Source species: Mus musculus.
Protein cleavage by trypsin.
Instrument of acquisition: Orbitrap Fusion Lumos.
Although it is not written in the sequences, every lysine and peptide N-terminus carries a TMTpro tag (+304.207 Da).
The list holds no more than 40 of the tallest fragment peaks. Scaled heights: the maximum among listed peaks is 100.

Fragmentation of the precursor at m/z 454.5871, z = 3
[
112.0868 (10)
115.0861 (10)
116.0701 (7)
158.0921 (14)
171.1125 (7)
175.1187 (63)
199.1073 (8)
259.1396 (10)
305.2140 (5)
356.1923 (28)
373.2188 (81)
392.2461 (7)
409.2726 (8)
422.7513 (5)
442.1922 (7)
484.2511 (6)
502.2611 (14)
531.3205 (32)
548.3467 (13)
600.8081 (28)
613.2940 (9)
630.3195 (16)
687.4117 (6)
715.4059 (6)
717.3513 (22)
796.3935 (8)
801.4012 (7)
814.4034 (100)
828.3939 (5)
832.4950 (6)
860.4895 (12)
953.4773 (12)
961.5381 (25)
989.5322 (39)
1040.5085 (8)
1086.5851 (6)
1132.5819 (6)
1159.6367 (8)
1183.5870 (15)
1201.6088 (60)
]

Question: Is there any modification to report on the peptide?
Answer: Modifications to report: none.

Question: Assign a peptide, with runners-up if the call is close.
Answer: SRPSQEPTR 99%

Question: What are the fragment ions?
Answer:
- Imm-R-NH3, 112.0868
- y1-NH3, 158.0921
- internal PT-CO, 171.1125
- y1, 175.1187
- internal PT, 199.1073
- y2-NH3, 259.1396
- tag ion, 305.2140
- y3-NH3, 356.1923
- y3, 373.2188
- b1, 392.2461
- internal PSQE, 442.1922
- y4-H2O, 484.2511
- y4, 502.2611
- b2-NH3, 531.3205
- b2, 548.3467
- y5-NH3, 613.2940
- y5, 630.3195
- b4-NH3, 715.4059
- y6, 717.3513
- y7-H2O, 796.3935
- y7, 814.4034
- a5, 832.4950
- b5, 860.4895
- y8-NH3, 953.4773
- a6, 961.5381
- b6, 989.5322
- b7, 1086.5851

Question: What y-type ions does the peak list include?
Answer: y1, y3, y4, y5, y6 and y7.

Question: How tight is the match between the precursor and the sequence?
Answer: Calculation gives m/z 454.5867, hence an error of +0.8 ppm.